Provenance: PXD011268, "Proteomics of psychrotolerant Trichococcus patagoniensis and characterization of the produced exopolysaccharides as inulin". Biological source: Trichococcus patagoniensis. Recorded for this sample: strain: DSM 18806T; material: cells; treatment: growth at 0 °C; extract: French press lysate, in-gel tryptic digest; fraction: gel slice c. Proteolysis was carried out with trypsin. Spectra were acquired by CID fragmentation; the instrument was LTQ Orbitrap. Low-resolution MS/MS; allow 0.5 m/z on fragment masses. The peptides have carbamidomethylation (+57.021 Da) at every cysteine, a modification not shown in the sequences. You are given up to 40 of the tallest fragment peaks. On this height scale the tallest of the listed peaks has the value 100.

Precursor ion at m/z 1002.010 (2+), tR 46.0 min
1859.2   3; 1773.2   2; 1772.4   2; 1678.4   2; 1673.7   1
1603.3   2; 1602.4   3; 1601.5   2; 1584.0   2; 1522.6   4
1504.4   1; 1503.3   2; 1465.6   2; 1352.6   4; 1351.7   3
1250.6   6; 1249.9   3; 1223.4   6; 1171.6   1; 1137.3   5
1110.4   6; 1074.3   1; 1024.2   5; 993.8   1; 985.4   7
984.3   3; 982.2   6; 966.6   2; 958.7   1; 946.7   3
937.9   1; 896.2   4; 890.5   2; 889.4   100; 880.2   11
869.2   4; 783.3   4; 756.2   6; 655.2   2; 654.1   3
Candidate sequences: {"TSTDAEEVLENAELVAVGR": "uncertain, 55%", "GAYPTYTNRLLQEYDAK": "outside chance, 10%"}
Measured neutral mass: 2002.005 Da
Peaks accounted for for the first candidate: 946.7 b9+, 1601.5 b15+, 1602.4 b15+ isotope